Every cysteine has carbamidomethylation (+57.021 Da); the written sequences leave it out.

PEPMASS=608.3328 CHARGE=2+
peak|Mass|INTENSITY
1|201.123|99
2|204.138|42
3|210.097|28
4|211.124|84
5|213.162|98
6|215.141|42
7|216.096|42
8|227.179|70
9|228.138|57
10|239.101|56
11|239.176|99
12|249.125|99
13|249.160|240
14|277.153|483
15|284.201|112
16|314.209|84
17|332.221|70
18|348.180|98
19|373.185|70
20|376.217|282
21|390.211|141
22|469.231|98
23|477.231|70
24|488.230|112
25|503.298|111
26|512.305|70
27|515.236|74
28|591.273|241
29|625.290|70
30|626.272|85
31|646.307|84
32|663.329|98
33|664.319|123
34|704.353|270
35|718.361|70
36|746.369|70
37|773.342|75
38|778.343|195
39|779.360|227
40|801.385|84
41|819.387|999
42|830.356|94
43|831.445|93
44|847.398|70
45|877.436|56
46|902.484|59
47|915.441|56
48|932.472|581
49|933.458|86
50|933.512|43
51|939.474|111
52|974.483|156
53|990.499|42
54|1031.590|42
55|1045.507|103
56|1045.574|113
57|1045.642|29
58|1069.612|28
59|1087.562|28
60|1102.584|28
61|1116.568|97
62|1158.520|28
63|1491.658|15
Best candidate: VALLDINESGGK
Chance of being right: 99%
Competing matches: -
PTMs: none
Formula: C52H90N14O19
Calculated monoisotopic mass: 1214.6507 Da
Share of listed intensity explained: 35%
Bonds covered: 7 of 11
Protein's organism: Oncorhynchus mykiss
Residues the ladder does not order: A2-L3, E8-G10, G11-K12
Ions assigned:
mz,ion
204.138,y2
477.231,y5
591.273,y6
704.353,y7
819.387,y8
932.472,y9
1116.568,y11
284.201,b3
512.305,b5
801.385,y8-H2O
915.441,y9-NH3

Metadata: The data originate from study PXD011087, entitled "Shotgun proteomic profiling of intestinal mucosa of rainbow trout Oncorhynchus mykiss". This sample is of Oncorhynchus mykiss origin. Conditions of this sample: material: posterior intestinal mucosa; treatment: Yersinia ruckeri biotype 2 (A7959-11) bath exposure; time: 3 days post exposure; extract: FASP tryptic digest. Proteolysis: trypsin. Data acquired on TripleTOF 5600.